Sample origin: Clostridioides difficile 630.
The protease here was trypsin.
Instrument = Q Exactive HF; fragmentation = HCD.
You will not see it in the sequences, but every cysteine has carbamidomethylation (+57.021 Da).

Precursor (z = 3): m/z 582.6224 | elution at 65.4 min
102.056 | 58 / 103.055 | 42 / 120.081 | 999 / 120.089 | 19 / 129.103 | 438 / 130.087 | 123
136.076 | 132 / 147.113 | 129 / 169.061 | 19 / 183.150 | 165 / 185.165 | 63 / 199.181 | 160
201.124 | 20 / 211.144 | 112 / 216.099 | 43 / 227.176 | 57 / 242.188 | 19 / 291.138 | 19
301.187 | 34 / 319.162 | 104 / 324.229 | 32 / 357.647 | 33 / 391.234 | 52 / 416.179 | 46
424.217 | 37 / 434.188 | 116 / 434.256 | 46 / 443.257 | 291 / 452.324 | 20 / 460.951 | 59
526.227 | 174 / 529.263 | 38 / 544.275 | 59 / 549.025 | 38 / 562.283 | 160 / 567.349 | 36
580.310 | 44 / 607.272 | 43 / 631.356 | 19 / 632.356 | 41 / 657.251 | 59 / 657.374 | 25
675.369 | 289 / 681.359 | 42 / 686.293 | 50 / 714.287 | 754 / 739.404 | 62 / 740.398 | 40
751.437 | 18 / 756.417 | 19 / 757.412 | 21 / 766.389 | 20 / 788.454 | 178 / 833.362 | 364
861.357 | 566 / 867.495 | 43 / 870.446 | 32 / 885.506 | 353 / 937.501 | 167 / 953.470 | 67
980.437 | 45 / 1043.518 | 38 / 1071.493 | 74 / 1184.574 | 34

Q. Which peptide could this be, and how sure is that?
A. {"(pyro)-QREEMGFPLLKDGDK": "99%"}

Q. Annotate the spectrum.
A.
| m/z | ion |
|---|---|
| 102.056 | Imm-E |
| 120.081 | Imm-F |
| 129.103 | y1-18 |
| 130.087 | y1-17 |
| 147.113 | y1 |
| 183.150 | int PL-28 |
| 199.181 | int LL-28 |
| 211.144 | int PL |
| 227.176 | int LL |
| 242.188 | int LK |
| 319.162 | y3 |
| 324.229 | int PLL |
| 357.647 | b6^2 |
| 416.179 | y4-18 |
| 434.188 | y4 |
| 443.257 | y8^2 |
| 452.324 | int PLLK |
| 526.227 | b4 |
| 544.275 | y5-18 |
| 562.283 | y5 |
| 567.349 | int PLLKD |
| 675.369 | y6 |
| 686.293 | a6 |
| 714.287 | b6 |
| 788.454 | y7 |
| 833.362 | a7 |
| 861.357 | b7 |
| 867.495 | y8-18 |
| 885.506 | y8 |
| 1071.493 | b9 |
| 1184.574 | b10 |